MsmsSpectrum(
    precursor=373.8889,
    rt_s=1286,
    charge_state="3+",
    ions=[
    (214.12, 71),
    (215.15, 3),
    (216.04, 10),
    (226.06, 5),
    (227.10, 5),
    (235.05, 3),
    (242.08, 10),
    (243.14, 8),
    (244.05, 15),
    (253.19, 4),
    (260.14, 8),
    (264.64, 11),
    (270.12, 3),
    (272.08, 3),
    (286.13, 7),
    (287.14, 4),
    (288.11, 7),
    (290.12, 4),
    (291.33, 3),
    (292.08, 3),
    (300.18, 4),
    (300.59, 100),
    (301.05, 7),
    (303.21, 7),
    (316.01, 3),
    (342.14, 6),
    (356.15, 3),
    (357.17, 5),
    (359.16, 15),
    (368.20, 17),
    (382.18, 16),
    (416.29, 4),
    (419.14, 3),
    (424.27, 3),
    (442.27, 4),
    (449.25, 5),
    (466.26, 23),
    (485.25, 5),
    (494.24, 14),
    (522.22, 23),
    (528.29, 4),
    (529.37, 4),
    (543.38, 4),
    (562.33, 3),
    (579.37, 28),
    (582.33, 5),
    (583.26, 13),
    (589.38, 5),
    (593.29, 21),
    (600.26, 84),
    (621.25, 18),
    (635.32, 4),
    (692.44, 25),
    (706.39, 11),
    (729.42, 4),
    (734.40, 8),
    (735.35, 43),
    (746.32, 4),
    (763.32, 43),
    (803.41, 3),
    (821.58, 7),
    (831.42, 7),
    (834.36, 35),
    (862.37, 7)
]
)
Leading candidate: KFDEALKLR
Reliability: long shot
Other candidates: LKDYLAQIR [long shot]; NELIARYIK [long shot]
Fragment annotation under the best match:
244.05 y_6 3+
288.11 y_2
300.59 y_5 2+
368.20 parent-H2O 3+
416.29 y_3
529.37 y_4
600.26 y_5
729.42 y_6

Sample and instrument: The sample was prepared from Homo sapiens. Sample conditions: strain: HEK293A; material: cells; genotype: co-transfected NTD-RRP1B and CTD-PP1g split TurboID; treatment: biotin labeling; time: 4 h biotin labeling; extract: streptavidin affinity purification, on-bead digestion. Enzymatic digestion was performed using trypsin. How were the spectra acquired? On LTQ Orbitrap, using HCD. Fragments were measured at unit resolution, so match them within 0.5 m/z.